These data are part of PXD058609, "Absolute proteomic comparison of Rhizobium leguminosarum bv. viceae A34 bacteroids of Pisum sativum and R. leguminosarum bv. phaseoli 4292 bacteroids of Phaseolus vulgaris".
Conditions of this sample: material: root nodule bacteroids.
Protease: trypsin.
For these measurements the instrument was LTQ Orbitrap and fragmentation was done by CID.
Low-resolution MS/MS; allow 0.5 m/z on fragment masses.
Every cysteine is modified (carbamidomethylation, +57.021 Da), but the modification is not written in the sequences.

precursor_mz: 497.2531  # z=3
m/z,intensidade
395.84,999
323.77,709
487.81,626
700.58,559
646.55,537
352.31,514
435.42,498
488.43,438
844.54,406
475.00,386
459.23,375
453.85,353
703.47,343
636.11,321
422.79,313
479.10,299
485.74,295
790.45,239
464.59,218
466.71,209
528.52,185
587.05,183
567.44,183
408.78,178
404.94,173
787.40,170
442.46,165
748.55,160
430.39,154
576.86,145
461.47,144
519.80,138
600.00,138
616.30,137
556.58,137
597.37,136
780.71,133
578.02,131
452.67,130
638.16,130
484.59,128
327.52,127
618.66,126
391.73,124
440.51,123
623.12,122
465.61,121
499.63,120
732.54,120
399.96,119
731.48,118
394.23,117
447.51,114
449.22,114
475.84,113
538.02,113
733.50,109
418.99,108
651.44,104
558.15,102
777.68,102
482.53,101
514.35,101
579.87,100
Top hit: VRDESISGPNPYR (prob. 99%)
Modified residues: none
Elemental formula: C63H100N20O22
Theoretical neutral mass: 1488.7321 Da
Explained intensity: 41%
Backbone bonds with an ion: 6 of 12
Precursor neutral mass: 1488.737 Da
Stretches of unproven order: V1-S5, P9-N10, Y12-R13
Annotation: 323.77 is y5²⁺ | 352.31 is y6²⁺ | 394.23 is b7²⁺ | 395.84 is y7²⁺ | 422.79 is b8²⁺ | 435.42 is y3 | 452.67 is y8²⁺ | 528.52 is b10²⁺ | 576.86 is b11²⁺ | 646.55 is y5 | 700.58 is b6 | 703.47 is y6 | 787.40 is b7 | 790.45 is y7 | 844.54 is b8